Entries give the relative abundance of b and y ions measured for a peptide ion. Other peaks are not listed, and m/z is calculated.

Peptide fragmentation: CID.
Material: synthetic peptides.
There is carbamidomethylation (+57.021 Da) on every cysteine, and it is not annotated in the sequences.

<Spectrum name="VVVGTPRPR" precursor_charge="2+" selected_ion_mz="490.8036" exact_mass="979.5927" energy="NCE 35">
<mass_to_charge>391.735 782.463 683.395 525.326 441.269 199.144 272.172 709.436 342.201 626.373 456.282 263.166 175.119 313.690 428.273 298.213 806.488 403.748 355.234 553.334</mass_to_charge>
<rel_int>1.000 0.490 0.440 0.430 0.340 0.290 0.190 0.160 0.130 0.110 0.100 0.080 0.070 0.070 0.070 0.060 0.060 0.050 0.030 0.020</rel_int>
<label>"y7^2+" "y7" "y6" "y4" "y8^2+" "b2" "y2" "b7" "y6^2+" "y5" "b5" "y4^2+" "y1" "y5^2+" "y3" "b3" "b8" "b8^2+" "b4" "b6"</label>
</Spectrum>

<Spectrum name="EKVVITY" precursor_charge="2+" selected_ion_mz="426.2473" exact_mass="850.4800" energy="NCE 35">
<mass_to_charge>182.081 283.129 396.213 670.413 569.366 456.282 594.350 495.281 258.145 335.710 357.213</mass_to_charge>
<rel_int>1.000 0.964 0.560 0.393 0.179 0.131 0.095 0.071 0.024 0.024 0.024</rel_int>
<label>"y1" "y2" "y3" "b6" "b5" "b4" "y5" "y4" "b2" "b6^2+" "b3"</label>
</Spectrum>

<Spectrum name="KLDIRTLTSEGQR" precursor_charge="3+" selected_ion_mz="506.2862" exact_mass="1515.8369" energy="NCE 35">
<mass_to_charge>694.878 638.336 580.823 357.213 360.199 446.230 576.274 677.321 489.242 339.164 471.293 524.281 579.330 671.870 242.186 470.297 891.453</mass_to_charge>
<rel_int>1.000 0.580 0.510 0.070 0.050 0.040 0.040 0.040 0.030 0.020 0.020 0.020 0.020 0.020 0.010 0.010 0.010</rel_int>
<label>"y12^2+" "y11^2+" "y10^2+" "b3" "y3" "y8^2+" "y5" "y6" "y4" "y6^2+" "b8^2+" "y9^2+" "b10^2+" "b12^2+" "b2" "b4" "y8"</label>
</Spectrum>

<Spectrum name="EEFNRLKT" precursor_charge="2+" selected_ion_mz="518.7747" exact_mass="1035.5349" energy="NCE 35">
<mass_to_charge>789.389 459.246 778.457 389.732 454.253 676.305 631.389 259.092 248.160 395.198 917.484 361.245 406.161 338.656</mass_to_charge>
<rel_int>1.000 0.781 0.781 0.719 0.438 0.406 0.375 0.344 0.250 0.188 0.188 0.125 0.062 0.031</rel_int>
<label>"b6" "b7^2+" "y6" "y6^2+" "y7^2+" "b5" "y5" "b2" "y2" "b6^2+" "b7" "y3" "b3" "b5^2+"</label>
</Spectrum>

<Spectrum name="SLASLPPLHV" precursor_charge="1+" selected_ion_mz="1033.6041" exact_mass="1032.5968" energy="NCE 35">
<mass_to_charge>562.335 916.525 675.419 762.451 779.466 833.488 465.282</mass_to_charge>
<rel_int>1.000 0.260 0.050 0.050 0.040 0.040 0.030</rel_int>
<label>"y5" "b9" "y6" "y7" "b8" "y8" "y4"</label>
</Spectrum>

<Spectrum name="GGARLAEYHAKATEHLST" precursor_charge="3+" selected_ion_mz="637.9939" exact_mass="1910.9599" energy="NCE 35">
<mass_to_charge>796.900 655.352 478.241 853.442 526.310 629.315 577.807 513.759 818.416 613.325 728.371 586.283 758.368 886.463 957.500 457.241 479.254 729.355 896.958 955.474 455.272 547.783 687.331 785.897 1026.512</mass_to_charge>
<rel_int>1.000 0.577 0.423 0.385 0.346 0.346 0.308 0.269 0.231 0.192 0.192 0.154 0.115 0.115 0.115 0.077 0.077 0.077 0.077 0.077 0.038 0.038 0.038 0.038 0.038</rel_int>
<label>"b15^2+" "b7" "b9^2+" "b16^2+" "b6" "y11^2+" "b11^2+" "b10^2+" "b8" "b12^2+" "b14^2+" "y5" "y7" "y8" "y9" "y4" "y9^2+" "y13^2+" "b17^2+" "b9" "b5" "y10^2+" "y6" "y14^2+" "b10"</label>
</Spectrum>

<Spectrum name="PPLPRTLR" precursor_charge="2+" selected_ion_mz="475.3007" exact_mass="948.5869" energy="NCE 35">
<mass_to_charge>426.774 775.482 175.119 378.248 642.405 321.706 852.541 308.197 389.251 561.351 388.245 755.489 195.113 288.203 662.398 405.250 545.352</mass_to_charge>
<rel_int>1.000 0.290 0.210 0.150 0.150 0.120 0.110 0.100 0.080 0.060 0.050 0.050 0.030 0.030 0.030 0.020 0.020</rel_int>
<label>"y7^2+" "b7" "y1" "y6^2+" "y5" "y5^2+" "y7" "b3" "y3" "b5" "b7^2+" "y6" "b2" "y2" "b6" "b4" "y4"</label>
</Spectrum>

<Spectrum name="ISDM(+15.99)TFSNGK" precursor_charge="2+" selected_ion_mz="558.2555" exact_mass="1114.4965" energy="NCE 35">
<mass_to_charge>915.388 1002.420 653.325 405.209 501.713 458.197 552.278 800.361 201.123 463.186 711.302 318.177 204.134 316.150 912.377 969.398 400.684 798.334</mass_to_charge>
<rel_int>1.000 0.656 0.422 0.406 0.375 0.328 0.266 0.250 0.172 0.141 0.125 0.109 0.062 0.062 0.062 0.047 0.031 0.031</rel_int>
<label>"y8" "y9" "y6" "y4" "y9^2+" "y8^2+" "y5" "y7" "b2" "b4" "b6" "y3" "y2" "b3" "b8" "b9" "y7^2+" "b7"</label>
</Spectrum>

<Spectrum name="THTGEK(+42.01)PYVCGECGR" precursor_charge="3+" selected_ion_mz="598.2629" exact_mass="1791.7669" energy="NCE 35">
<mass_to_charge>528.261 738.266 478.727 549.229 578.235 696.331 369.637 837.334 956.447 608.277 419.171 1055.516 392.171 701.309 1097.450 348.669 397.183 521.214 340.162 634.282 636.788 777.837 781.324 232.140 526.226 809.835 261.110 727.314 1000.398</mass_to_charge>
<rel_int>1.000 0.800 0.310 0.300 0.290 0.200 0.140 0.140 0.130 0.110 0.100 0.090 0.050 0.050 0.050 0.040 0.040 0.040 0.030 0.030 0.030 0.030 0.030 0.020 0.020 0.020 0.010 0.010 0.010</rel_int>
<label>"b9^2+" "y6" "b8^2+" "y9^2+" "y5" "b6" "y6^2+" "y7" "b8" "b10^2+" "y7^2+" "b9" "y3" "b12^2+" "y9" "b6^2+" "b4" "y4" "b3" "y10^2+" "b11^2+" "y13^2+" "b13^2+" "y2" "b5" "b14^2+" "y4^2+" "y12^2+" "y8"</label>
</Spectrum>

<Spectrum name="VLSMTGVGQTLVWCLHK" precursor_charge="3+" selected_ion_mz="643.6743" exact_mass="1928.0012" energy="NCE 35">
<mass_to_charge>858.932 749.895 699.372 815.416 621.327 915.474 213.160 670.861</mass_to_charge>
<rel_int>1.000 0.140 0.110 0.070 0.040 0.040 0.030 0.010</rel_int>
<label>"y15^2+" "y13^2+" "y12^2+" "y14^2+" "y10^2+" "y16^2+" "b2" "y11^2+"</label>
</Spectrum>

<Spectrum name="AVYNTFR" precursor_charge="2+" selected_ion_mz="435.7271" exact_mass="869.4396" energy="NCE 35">
<mass_to_charge>700.341 350.674 171.113 537.278 334.176 423.235 322.187 400.208 549.267 448.219 175.119</mass_to_charge>
<rel_int>1.000 0.270 0.240 0.150 0.050 0.050 0.040 0.030 0.030 0.020 0.010</rel_int>
<label>"y5" "y5^2+" "b2" "y4" "b3" "y3" "y2" "y6^2+" "b5" "b4" "y1"</label>
</Spectrum>

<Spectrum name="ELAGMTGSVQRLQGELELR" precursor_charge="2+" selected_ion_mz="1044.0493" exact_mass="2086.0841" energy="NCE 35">
<mass_to_charge>979.528 1799.896 1557.769 530.330 957.536 716.394 844.452 1130.562 1371.705 887.467 1912.980 742.913 922.986 1243.646 714.402 793.436 858.957 1428.726 1670.853 417.246 557.322 1113.637 621.352 659.372 900.451 956.993</mass_to_charge>
<rel_int>1.000 0.409 0.341 0.273 0.250 0.227 0.136 0.136 0.136 0.114 0.114 0.091 0.091 0.091 0.068 0.068 0.068 0.068 0.068 0.045 0.045 0.045 0.023 0.023 0.023 0.023</rel_int>
<label>"y18^2+" "b17" "b15" "y4" "y8" "y6" "y7" "b11" "b13" "y16^2+" "b18" "y13^2+" "y17^2+" "b12" "y12^2+" "y14^2+" "y15^2+" "b14" "b16" "y3" "y9^2+" "y9" "y10^2+" "y5" "b17^2+" "b18^2+"</label>
</Spectrum>